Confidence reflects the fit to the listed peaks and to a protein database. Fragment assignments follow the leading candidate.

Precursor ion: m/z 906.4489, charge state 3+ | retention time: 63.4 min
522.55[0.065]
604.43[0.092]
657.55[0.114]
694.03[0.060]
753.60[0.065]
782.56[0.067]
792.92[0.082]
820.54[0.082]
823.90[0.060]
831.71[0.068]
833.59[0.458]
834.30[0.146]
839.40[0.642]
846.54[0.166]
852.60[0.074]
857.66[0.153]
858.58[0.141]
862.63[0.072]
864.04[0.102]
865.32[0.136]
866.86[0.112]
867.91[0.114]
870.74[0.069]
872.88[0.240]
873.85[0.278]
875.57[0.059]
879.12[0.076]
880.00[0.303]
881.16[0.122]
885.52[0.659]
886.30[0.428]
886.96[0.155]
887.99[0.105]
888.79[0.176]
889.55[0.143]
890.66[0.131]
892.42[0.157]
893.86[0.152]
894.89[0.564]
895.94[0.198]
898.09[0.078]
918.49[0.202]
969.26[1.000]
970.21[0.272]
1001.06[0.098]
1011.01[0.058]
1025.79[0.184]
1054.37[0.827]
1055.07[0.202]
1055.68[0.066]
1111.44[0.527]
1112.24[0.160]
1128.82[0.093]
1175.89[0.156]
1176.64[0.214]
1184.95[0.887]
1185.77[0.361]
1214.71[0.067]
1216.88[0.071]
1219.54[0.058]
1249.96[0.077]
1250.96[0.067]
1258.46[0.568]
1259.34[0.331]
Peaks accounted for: {"969.26": "y18++", "1184.95": "y22++", "1054.37": "y20++", "839.40": "y23+++", "1258.46": "y23++", "1111.44": "y21++", "872.88": "y24+++", "918.49": "y17++", "1025.79": "y19++", "846.54": "y15++", "857.66": "y8+", "865.32": "b8-NH3+", "657.55": "y12++", "604.43": "y5+", "1214.71": "y11+", "522.55": "y9++", "694.03": "b13-H2O++"}
Rank 1: TTM(+15.99)FNGLTGSSQYVGNWPGVTVEKK - very high
PTMs: oxidation on M3
Precursor error: +3.0 ppm
Intensity explained: 43%
Precursor neutral mass: 2716.325 Da

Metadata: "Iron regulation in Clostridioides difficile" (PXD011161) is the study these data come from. Taxon: Clostridioides difficile 050-P50-2011. Sample conditions: material: cells (cytoplasmic proteome); genotype: wild type; treatment: low iron; dose: 0.2 µM iron; time: exponential growth phase; medium: Clostridium difficile minimal medium (CDMM). Enzymatic digestion was performed using trypsin. Data were collected with CID fragmentation on LTQ Orbitrap Elite. Expect fragment mass errors of up to 0.5 m/z.